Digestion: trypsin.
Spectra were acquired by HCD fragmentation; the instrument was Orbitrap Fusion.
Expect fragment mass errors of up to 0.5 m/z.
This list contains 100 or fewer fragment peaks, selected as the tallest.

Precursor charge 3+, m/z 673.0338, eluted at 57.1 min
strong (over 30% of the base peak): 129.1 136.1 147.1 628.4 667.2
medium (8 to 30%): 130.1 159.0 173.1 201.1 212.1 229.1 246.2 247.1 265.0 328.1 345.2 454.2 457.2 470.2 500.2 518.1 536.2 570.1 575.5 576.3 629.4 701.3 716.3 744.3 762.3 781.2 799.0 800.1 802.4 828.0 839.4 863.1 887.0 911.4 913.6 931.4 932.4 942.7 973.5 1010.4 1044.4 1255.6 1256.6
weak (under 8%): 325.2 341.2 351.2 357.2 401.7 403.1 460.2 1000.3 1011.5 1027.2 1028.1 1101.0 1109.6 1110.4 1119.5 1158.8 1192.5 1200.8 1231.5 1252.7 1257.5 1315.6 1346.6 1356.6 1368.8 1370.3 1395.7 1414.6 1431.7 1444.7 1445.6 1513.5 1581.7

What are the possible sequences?
EYKDIIPNIEKVDDVVK, 0.99

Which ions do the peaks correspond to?
129.1	y1-H2O
136.1	imm(Y)
147.1	y1
173.1	y3^2
229.1	y2-NH3
246.2	y2
265.0	a2
325.2	b5^2
328.1	y3-NH3
345.2	y3
401.7	y7^2
403.1	b3-H2O
457.2	y12^3 or y8-H2O^2
460.2	y4
518.1	b4-H2O
536.2	b4
628.4	y11^2
667.2	p-H2O^3
744.3	b6-H2O
762.3	b6
799.0	y14^2
802.4	y7
828.0	b14-H2O^2
863.1	y15^2
931.4	y8
932.4	y8 iso1
973.5	b8
1044.4	y9
1255.6	y11
1256.6	y11 iso1
1368.8	y12

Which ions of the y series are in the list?
y1, y2, y3, y4, y7, y8, y9, y11, y12, y14 and y15.